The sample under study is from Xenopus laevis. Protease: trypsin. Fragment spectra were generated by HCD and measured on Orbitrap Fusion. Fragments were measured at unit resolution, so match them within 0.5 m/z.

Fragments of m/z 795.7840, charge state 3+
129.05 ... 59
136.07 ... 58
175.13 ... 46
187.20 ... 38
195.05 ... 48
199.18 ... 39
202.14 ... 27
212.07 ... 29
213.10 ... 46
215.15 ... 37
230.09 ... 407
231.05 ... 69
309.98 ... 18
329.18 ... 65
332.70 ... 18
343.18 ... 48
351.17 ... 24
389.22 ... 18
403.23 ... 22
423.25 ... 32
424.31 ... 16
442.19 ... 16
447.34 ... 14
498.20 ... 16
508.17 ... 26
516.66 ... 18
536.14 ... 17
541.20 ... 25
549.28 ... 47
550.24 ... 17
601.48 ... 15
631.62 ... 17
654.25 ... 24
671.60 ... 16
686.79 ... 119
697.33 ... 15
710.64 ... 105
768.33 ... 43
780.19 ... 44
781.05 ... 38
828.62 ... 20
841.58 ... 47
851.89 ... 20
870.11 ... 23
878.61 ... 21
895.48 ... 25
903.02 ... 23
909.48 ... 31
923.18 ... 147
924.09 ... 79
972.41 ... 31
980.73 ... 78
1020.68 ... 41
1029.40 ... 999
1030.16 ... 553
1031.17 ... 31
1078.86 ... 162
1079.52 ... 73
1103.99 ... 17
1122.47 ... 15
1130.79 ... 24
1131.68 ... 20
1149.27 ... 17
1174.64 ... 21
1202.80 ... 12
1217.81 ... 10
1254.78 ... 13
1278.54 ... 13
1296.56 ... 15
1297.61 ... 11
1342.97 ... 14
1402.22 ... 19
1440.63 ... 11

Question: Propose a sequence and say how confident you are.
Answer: TQVPDYFDIIQRPIALNLIR, 99%

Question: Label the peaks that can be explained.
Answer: 1029.40 is y17^2, 230.09 is b2, 1078.86 is y18^2, 923.18 is y15^2, 686.79 is y17^3, 710.64 is y12^2, 980.73 is y16^2, 1079.52 is b9, 329.18 is b3, 136.07 is imm. Y, 841.58 is y14^2, 213.10 is b2-NH3, 175.13 is y1, 909.48 is y8, 212.07 is b2-H2O, 202.14 is a2, 541.20 is b5, 1174.64 is b10-H2O